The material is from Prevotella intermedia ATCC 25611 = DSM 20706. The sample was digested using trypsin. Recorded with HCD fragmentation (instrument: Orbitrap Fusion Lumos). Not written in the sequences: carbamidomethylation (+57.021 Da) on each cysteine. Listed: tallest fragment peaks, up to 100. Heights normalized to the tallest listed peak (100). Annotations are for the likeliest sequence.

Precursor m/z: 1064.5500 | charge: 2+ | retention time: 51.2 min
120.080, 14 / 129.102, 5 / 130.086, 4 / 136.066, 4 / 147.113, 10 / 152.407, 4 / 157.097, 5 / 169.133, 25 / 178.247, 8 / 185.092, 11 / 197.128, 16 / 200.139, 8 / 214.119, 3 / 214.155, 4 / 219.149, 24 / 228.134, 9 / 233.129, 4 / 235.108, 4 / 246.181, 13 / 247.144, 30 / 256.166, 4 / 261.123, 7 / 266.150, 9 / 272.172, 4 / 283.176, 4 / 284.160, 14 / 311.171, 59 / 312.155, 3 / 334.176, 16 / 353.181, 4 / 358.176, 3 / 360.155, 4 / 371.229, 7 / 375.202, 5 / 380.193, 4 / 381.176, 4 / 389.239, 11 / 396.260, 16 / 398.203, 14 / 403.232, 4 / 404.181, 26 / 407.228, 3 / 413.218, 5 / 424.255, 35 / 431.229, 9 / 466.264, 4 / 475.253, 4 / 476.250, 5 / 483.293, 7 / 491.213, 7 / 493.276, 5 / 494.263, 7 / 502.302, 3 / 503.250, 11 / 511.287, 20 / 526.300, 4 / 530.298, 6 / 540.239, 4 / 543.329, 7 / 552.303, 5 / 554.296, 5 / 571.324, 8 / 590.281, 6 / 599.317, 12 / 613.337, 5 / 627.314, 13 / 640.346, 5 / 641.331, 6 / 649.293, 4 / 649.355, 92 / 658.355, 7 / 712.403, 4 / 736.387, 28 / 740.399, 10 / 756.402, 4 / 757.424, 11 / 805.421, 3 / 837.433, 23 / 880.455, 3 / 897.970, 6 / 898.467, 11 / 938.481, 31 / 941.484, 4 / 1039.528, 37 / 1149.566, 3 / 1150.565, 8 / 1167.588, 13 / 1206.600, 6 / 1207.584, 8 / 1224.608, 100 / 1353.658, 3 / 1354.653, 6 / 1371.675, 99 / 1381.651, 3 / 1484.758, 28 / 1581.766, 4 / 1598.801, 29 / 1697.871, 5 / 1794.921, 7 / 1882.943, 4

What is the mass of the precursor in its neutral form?
2127.085 Da; that is (m/z − 1.00728) times 2.

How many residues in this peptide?
Length: 19 residues.

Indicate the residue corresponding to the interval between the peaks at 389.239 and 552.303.
Gap 163.064: tyrosine (Y), residue mass 163.063.

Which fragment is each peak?
- 147.113: y1 +K
- 246.181: y2 +V
- 389.239: y3 +E[+14.0157]
- 552.303: y4 +Y
- 649.355: y5 +P
- 736.387: y6 +S
- 837.433: y7 +T
- 938.481: y8 +T
- 1039.528: y9 +T
- 1167.588: y10 +Q
- 1224.608: y11 +G
- 1371.675: y12 +F
- 1484.758: y13 +L
- 1598.801: y14 +N
- 1697.871: y15 +V
- 1794.921: y16 +P
- 897.970: y16²⁺
- 941.484: y17²⁺ +S
- 247.144: b2 +VF
- 334.176: b3 +S
- 431.229: b4 +P
- 530.298: b5 +V
- 757.424: b7 +NL
- 129.102: y1-H2O
- 130.086: y1-NH3
- 371.229: y3-H2O
- 1150.565: y10-NH3
- 1206.600: y11-H2O
- 1207.584: y11-NH3
- 1353.658: y12-H2O
- 1354.653: y12-NH3
- 1581.766: y14-NH3
- 413.218: b4-H2O
- 627.314: b6-NH3
- 740.399: b7-NH3
- 219.149: a2
- 403.232: a4
- 502.302: a5
- 157.097: int SP-CO
- 169.133: int PV-CO
- 185.092: int SP
- 197.128: int PV
- 200.139: int NL-CO
- 214.119: int VN
- 228.134: int NL
- 233.129: int PY-CO
- 235.108: int FS
- 261.123: int PY
- 266.150: int SPV-H2O
- 284.160: int SPV
- 311.171: int PVN
- 375.202: int NLF
- 398.203: int SPVN
- 404.181: int PYE[+14.0157]
- 424.255: int PVNL
- 491.213: int SPYE[+14.0157]
- 503.250: int PYE[+14.0157]V
- 571.324: int PVNLF
- 120.080: Imm-F
- 898.467: y16²⁺ isotope

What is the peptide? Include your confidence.
VFSPVNLFGQTTTSPYE[+14.0157]VK, 90%

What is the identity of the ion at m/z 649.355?
The signal at m/z 649.355 corresponds to y5, namely the last 5 residues (PYEVK), charge 1+.

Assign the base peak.
The peak at m/z 1224.608 is assigned to y11, which represents the last 11 residues (GQTTTSPYEVK), charge 1+.

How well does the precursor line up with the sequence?
Calculation gives m/z 1064.5517, hence an error of -1.6 ppm.

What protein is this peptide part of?
DUF4465 domain-containing protein (D2S45_06600, A0A424Z860), residues 794 to 812 (shared; other genes: 9).